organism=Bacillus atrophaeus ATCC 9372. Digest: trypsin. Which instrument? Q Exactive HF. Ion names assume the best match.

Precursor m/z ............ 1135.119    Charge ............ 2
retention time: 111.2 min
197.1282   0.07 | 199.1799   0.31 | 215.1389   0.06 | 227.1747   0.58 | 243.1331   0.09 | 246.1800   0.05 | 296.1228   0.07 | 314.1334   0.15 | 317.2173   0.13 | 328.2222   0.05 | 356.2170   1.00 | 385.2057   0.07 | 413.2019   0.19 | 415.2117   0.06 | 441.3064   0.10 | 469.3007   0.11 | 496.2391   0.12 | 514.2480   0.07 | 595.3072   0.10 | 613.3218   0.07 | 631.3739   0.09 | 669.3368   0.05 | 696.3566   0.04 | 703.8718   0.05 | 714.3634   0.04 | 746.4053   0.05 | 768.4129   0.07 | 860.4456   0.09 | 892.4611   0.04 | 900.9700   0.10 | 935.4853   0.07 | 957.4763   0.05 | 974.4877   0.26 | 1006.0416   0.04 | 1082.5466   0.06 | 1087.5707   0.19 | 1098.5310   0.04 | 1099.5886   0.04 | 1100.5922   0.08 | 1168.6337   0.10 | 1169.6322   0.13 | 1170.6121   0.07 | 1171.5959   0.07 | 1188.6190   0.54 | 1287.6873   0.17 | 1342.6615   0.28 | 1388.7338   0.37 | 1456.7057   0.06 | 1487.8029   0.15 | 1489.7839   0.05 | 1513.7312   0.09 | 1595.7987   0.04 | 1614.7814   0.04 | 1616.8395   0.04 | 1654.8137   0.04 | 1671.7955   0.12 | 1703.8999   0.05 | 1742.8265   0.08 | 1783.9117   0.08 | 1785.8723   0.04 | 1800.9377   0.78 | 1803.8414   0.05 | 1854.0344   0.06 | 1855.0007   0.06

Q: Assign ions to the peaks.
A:
| m/z | ion |
|---|---|
| 246.1800 | y2 +VK |
| 317.2173 | y3 +A |
| 631.3739 | y6 +NTV |
| 746.4053 | y7 +D |
| 860.4456 | y8 +N |
| 974.4877 | y9 +N |
| 1087.5707 | y10 +L |
| 1188.6190 | y11 +T |
| 1287.6873 | y12 +V |
| 1388.7338 | y13 +T |
| 1487.8029 | y14 +V |
| 1616.8395 | y15 +E |
| 1800.9377 | y17 +PS |
| 900.9700 | y17^2 |
| 227.1747 | b2 +LL |
| 356.2170 | b3 +E |
| 469.3007 | b4 +I |
| 1170.6121 | y11-H2O |
| 1171.5959 | y11-NH3 |
| 1783.9117 | y17-NH3 |
| 892.4611 | y17-NH3^2 |
| 199.1799 | a2 |
| 328.2222 | a3 |
| 441.3064 | a4 |
| 197.1282 | TL-H2O internal |
| 215.1389 | TL internal |
| 243.1331 | LE internal |
| 296.1228 | PSE-H2O internal |
| 314.1334 | PSE internal |
| 413.2019 | PSEV internal |
| 514.2480 | PSEVT internal |
| 613.3218 | PSEVTV internal |

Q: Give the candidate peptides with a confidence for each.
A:
1. LLEIPSEVTVTLNNDNTVAVK 99%